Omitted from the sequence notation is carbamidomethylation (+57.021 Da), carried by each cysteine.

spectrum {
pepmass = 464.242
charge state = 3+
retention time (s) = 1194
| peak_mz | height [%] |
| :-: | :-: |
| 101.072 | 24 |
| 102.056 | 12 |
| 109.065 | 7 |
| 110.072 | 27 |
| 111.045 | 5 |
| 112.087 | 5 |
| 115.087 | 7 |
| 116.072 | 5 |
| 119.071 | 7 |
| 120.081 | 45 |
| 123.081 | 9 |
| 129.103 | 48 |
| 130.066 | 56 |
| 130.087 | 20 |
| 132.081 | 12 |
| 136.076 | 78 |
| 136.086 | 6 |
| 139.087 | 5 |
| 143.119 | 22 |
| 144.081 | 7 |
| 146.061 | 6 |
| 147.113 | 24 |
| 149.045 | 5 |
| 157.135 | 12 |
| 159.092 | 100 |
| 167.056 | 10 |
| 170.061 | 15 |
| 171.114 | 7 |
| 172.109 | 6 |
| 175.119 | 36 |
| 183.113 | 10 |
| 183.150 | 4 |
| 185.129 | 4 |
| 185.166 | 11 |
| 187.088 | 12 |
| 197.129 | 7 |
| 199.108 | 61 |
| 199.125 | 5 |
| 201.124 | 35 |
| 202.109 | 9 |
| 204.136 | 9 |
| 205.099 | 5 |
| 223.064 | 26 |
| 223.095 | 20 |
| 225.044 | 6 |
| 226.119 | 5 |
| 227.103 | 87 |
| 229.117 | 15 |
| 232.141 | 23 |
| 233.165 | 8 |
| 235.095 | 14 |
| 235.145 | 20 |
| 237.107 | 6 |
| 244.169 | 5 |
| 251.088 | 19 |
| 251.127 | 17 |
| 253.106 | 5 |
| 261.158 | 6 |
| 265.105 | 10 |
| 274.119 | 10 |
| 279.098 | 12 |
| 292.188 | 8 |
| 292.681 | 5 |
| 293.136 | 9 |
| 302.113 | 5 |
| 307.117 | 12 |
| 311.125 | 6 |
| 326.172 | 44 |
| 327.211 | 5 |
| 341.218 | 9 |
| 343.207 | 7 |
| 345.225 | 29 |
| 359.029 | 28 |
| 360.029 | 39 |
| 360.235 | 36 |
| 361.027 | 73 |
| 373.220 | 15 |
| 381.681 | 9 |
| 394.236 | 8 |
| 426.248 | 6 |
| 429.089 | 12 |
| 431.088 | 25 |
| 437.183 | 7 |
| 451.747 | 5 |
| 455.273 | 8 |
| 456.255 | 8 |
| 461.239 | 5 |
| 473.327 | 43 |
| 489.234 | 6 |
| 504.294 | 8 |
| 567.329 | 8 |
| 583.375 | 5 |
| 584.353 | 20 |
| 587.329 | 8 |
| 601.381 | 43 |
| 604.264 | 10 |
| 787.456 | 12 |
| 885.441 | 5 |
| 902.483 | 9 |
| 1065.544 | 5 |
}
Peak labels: 147.113 (y(1) +K), 360.235 (y(3) +GR), 473.327 (y(4) +L), 601.381 (y(5) +Q), 787.456 (y(6) +W), 394.236 (y(6)^2+), 902.483 (y(7) +N[+0.9840]), 451.747 (y(7)^2+), 1065.544 (y(8) +Y), 227.103 (b(2) +PE), 326.172 (b(3) +V), 489.234 (b(4) +Y), 604.264 (b(5) +N[+0.9840]), 129.103 (y(1)-H2O), 130.087 (y(1)-NH3), 343.207 (y(3)-NH3), 172.109 (y(3)-NH3^2+), 584.353 (y(5)-NH3), 292.681 (y(5)-NH3^2+), 885.441 (y(7)-NH3), 199.108 (a(2)), 461.239 (a(4)), 455.273 (internal QLGR), 101.072 (Imm-Q), 102.056 (Imm-E), 112.087 (Imm-R-NH3), 136.076 (Imm-Y), 159.092 (Imm-W)
Peptide call: PEVYN[+0.9840]WQLGRK
Certainty: 99%
PTMs: deamidation on N5; Molecular formula: C64H95N17O18; Calculated mass: 1389.7041 Da; Cleavages seen: 8 of 10; Measured neutral mass: 1389.704 Da; Order not fixed by the main ion series: P1-E2, G9-R10

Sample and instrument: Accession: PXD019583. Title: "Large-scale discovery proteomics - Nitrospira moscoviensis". Species: Nitrospira moscoviensis. The enzyme used for digestion was trypsin. Instrument: Q Exactive.